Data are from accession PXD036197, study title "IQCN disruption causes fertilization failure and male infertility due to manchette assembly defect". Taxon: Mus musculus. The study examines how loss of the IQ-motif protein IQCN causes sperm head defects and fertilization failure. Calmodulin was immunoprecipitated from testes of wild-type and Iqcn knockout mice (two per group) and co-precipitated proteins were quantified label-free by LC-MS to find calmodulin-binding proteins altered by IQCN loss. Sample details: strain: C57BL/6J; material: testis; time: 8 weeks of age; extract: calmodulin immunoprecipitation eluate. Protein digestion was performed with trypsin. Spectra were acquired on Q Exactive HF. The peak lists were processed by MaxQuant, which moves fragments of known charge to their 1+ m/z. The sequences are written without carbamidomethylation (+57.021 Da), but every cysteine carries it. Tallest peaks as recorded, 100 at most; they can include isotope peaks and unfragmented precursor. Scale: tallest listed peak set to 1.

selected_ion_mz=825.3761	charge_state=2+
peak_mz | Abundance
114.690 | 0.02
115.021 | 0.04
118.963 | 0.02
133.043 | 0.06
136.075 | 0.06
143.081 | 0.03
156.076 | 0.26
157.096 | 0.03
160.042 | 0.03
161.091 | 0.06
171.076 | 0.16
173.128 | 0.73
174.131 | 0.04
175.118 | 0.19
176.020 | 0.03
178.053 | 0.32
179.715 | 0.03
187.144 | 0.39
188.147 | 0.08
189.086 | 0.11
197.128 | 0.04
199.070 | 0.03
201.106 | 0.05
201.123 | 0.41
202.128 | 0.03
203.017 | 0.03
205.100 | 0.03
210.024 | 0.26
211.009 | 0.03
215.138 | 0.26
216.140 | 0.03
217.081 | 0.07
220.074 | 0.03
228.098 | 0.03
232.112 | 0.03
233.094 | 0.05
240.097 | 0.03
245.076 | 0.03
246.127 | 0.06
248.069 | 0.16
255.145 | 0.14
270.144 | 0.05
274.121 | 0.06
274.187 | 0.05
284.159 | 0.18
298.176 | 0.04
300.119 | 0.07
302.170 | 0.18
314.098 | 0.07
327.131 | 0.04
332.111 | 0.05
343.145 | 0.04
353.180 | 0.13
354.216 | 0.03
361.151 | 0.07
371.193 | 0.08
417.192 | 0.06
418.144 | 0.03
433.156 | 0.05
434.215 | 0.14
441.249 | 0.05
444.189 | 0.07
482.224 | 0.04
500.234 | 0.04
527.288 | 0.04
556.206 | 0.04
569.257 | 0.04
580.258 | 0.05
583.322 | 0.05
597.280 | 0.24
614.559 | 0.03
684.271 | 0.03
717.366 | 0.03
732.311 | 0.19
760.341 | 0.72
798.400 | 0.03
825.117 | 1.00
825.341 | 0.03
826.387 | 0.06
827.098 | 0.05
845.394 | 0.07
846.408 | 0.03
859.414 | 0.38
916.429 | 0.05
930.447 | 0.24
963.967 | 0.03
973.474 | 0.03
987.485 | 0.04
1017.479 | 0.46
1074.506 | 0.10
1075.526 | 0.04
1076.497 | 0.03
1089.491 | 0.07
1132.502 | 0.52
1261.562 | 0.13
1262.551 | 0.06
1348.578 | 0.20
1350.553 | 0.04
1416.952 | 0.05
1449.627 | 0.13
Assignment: SLTSEDSAVYYCVR
Assignment confidence: 99%
Other possibilities: n/a
PTMs: only the fixed ones | Error: -1.6 ppm | Organism: Mus musculus | Precursor neutral mass: 1648.738 Da | Order not fixed by the main ion series: S1-L2, S4-E5
Marked peaks:
m/z 133.043: imm. C(cam)
m/z 136.075: imm. Y
m/z 161.091: int(TS-CO)
m/z 171.076: int(TS-H2O)
m/z 173.128: a2
m/z 174.131: a2 M+1
m/z 175.118: y1
m/z 187.144: int(LT-CO)
m/z 188.147: int(LT-CO) M+1
m/z 189.086: int(TS)
m/z 197.128: int(LT-H2O)
m/z 199.070: int(SE-H2O)
m/z 201.123: b2
m/z 202.128: b2 M+1
m/z 215.138: int(LT)
m/z 216.140: int(LT) M+1
m/z 217.081: int(SE)
m/z 245.076: int(ED)
m/z 274.187: y2
m/z 284.159: b3-H2O
m/z 302.170: b3
m/z 327.131: int(YY)
m/z 371.193: b4-H2O
m/z 417.192: y3-NH3
m/z 433.156: int(TSED)
m/z 434.215: y3
m/z 500.234: b5-H2O
m/z 580.258: y4-NH3
m/z 597.280: y4
m/z 760.341: y5
m/z 859.414: y6
m/z 930.447: y7
m/z 1017.479: y8
m/z 1132.502: y9
m/z 1348.578: y11
m/z 1449.627: y12